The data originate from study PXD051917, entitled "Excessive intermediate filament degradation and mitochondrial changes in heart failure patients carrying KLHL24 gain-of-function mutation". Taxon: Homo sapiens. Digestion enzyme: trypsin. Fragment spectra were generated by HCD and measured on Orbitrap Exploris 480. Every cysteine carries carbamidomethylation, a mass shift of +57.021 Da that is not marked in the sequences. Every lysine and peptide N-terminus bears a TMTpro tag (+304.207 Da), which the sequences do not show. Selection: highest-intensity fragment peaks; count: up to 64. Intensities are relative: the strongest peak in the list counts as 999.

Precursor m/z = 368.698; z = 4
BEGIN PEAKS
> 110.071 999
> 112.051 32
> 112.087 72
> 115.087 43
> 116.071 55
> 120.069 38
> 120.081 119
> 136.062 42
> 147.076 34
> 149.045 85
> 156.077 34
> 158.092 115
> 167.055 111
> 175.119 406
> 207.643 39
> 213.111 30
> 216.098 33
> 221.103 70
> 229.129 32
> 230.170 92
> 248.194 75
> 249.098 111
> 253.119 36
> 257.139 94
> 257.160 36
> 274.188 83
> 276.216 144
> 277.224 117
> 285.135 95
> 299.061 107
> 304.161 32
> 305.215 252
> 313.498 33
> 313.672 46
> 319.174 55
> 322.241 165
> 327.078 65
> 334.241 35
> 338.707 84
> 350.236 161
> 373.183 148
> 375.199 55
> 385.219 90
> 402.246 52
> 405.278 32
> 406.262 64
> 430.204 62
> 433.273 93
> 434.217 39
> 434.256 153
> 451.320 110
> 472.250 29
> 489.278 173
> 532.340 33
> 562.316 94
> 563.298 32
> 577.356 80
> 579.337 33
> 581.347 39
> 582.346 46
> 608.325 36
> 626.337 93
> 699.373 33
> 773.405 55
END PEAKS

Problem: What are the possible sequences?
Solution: EQHFHSQVR
Posterior probability: 99%
Other candidates: none in contention

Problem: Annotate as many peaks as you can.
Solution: y1 (175.12), y2 (274.19), y3 (402.25), y4 (489.28), y5 (626.34), y5^2+ (313.67), y6 (773.41), y7^3+ (304.16), b1 (434.26), b2 (562.32), b3 (699.37), y1-NH3 (158.09), y2-NH3 (257.16), y3-NH3 (385.22), y4-NH3 (472.25), y5-H2O (608.33), a1 (406.26), internal-SQ (216.10), internal-HF-CO (257.14), internal-HF (285.14), immonium H (110.07), immonium R-NH3 (112.09), immonium F (120.08), whole tag (305.22)

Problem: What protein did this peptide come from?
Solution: Limb region 1 protein homolog (LMBR1, Q8WVP7), residues 11 to 19.

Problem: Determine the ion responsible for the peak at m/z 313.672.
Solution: m/z 313.672 is assigned as y5^2+, that is, the last 5 residues (HSQVR), charge 2+.